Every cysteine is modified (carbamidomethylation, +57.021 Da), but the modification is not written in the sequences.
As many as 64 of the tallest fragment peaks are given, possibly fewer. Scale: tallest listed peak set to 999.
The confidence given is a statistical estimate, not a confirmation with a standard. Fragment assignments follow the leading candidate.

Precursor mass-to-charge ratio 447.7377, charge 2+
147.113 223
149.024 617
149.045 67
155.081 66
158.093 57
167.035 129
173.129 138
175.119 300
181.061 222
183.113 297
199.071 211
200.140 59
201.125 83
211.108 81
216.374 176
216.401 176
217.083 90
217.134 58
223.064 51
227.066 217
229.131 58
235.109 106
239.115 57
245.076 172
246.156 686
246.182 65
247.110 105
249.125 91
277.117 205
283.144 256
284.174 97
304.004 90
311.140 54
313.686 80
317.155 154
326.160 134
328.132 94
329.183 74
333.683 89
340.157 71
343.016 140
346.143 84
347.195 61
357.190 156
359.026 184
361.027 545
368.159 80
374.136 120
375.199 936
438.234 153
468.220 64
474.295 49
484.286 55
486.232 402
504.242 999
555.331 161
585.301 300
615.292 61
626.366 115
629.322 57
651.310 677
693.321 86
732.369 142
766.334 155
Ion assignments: y1 +K (147.113), y2 +H (284.174), y4 +TV (484.286), y5 +A (555.331), b2 +[Gln->pyro-Glu]-QV (211.108), b3 +E (340.157), y6-H2O^2 (333.683), a2 (183.113)
Putative IDs:
* [Gln->pyro-Glu]-QVEATVHK [high]
Precursor mass error: +0.2 ppm | Share of listed intensity explained: 9% | Bonds covered: 5 of 7 | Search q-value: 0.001 | Observed mass: 893.461 Da | Residues the ladder does not order: Q1-V2, T5-V6

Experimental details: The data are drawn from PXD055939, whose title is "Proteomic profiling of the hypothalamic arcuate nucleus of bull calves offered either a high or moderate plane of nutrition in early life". Biological source: Bos taurus. The sample: material: hypothalamic arcuate nucleus. Enzymatic digestion was performed using trypsin. Instrument: Q Exactive HF; fragmentation: HCD.